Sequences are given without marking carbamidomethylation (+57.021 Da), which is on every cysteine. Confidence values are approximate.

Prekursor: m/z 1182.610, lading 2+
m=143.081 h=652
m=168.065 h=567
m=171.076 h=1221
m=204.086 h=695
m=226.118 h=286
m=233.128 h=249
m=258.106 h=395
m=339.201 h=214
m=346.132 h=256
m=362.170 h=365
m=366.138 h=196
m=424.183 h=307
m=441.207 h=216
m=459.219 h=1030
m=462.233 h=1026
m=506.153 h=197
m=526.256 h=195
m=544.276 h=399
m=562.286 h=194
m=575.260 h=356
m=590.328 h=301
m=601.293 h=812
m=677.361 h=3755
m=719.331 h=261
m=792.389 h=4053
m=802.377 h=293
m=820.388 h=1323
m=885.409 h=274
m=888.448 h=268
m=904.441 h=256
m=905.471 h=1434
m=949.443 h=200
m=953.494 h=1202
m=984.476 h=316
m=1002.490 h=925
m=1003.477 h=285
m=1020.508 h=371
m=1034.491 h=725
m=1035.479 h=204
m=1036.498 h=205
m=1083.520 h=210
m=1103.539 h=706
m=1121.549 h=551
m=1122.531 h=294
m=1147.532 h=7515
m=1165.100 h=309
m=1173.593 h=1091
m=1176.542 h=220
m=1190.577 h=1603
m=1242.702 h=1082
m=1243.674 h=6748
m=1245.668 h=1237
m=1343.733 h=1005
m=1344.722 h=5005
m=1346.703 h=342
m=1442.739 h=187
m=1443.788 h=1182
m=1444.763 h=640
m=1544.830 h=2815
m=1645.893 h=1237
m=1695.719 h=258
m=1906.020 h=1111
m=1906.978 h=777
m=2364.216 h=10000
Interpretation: LSGSNPYTTVTPQIIN(+0.98)SKWEK (almost certain)
Modified residues: deamidation on N16
Elemental formula: C106H166N26O35
Matched intensity: 67%
Backbone bonds with an ion: 11 of 20
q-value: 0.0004
Protein match: Alpha-actinin-4 (ACTN4, O43707)
Protein's organism: Homo sapiens
Residues the ladder does not order: L1-N5, P6-Y7, P12-I14, W19-K21
Peak assignments: 226.118 = internal-PQ | 339.201 = internal-PQI | 362.170 = internal-PYT | 441.207 = b5-18 | 459.219 = b5 | 462.233 = y3 | 562.286 = internal-PYTTV | 590.328 = y4 | 677.361 = y5 | 719.331 = b7 | 792.389 = y6 | 802.377 = b8-18 | 820.388 = b8 | 888.448 = y7-17 | 905.471 = y7 | 953.494 = y16^2+ | 1002.490 = b10-18 | 1003.477 = b10-17 | 1020.508 = b10 | 1103.539 = b11-18 | 1121.549 = b11 | 1173.593 = precursor-18^2+ | 1243.674 = y10 | 1344.722 = y11 | 1442.739 = b14-17 | 1443.788 = y12 | 1544.830 = y13 | 1645.893 = y14 | 1906.020 = y16 | 2364.216 = precursor

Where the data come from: Sample organism: Homo sapiens. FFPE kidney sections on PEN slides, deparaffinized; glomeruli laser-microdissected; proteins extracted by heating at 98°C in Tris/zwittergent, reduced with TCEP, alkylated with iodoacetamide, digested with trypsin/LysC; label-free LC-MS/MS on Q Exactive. Recorded for this sample: material: kidney glomeruli (laser-microdissected, FFPE biopsy); clinical group: minimal change disease. Enzymatic digestion was performed using trypsin. Recorded on Q Exactive.